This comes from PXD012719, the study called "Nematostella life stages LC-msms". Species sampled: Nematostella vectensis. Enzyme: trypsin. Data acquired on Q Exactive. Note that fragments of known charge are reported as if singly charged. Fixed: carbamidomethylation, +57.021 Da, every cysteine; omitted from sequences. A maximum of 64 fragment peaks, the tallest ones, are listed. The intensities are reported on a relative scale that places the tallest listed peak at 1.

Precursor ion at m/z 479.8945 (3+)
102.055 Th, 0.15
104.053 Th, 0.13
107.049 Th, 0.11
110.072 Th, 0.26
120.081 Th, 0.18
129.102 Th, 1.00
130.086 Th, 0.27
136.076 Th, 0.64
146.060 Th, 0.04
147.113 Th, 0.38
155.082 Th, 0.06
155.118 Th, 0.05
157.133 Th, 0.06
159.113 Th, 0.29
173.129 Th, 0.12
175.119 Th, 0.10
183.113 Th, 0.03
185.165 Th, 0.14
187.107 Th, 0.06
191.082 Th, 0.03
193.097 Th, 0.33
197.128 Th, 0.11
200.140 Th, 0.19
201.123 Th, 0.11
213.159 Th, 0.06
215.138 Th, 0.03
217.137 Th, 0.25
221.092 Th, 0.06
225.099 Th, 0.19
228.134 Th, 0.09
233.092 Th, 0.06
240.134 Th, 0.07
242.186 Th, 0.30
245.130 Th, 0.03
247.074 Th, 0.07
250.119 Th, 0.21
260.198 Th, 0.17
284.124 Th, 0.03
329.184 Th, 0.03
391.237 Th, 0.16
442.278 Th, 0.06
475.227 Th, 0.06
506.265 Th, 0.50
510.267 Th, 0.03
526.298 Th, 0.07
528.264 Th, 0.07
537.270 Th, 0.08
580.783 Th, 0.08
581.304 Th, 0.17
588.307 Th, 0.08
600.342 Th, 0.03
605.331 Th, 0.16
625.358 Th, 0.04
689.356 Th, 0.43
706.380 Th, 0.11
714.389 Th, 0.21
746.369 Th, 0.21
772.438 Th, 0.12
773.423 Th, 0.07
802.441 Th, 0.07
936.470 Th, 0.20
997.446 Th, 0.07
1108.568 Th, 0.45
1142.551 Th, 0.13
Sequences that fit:
#1 NYSHTETVDMLK	firm, 99%
Modifications: none
Chemical formula: C61H96N16O22S
Intensity explained: 54%
Bond coverage: 9 of 11
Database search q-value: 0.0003
Observed mass: 1436.662 Da
Annotated peaks:
* 102.055 = immonium E
* 104.053 = immonium M
* 110.072 = immonium H
* 129.102 = y1-18
* 130.086 = y1-17
* 136.076 = immonium Y
* 147.113 = y1
* 242.186 = y2-18
* 250.119 = a2
* 260.198 = y2
* 391.237 = y3
* 506.265 = y4
* 528.264 = y9-18^2+
* 537.270 = y9^2+
* 580.783 = y10^2+
* 588.307 = y5-17
* 605.331 = y5
* 689.356 = y6-17
* 706.380 = y6
* 936.470 = y8
* 1142.551 = y10-18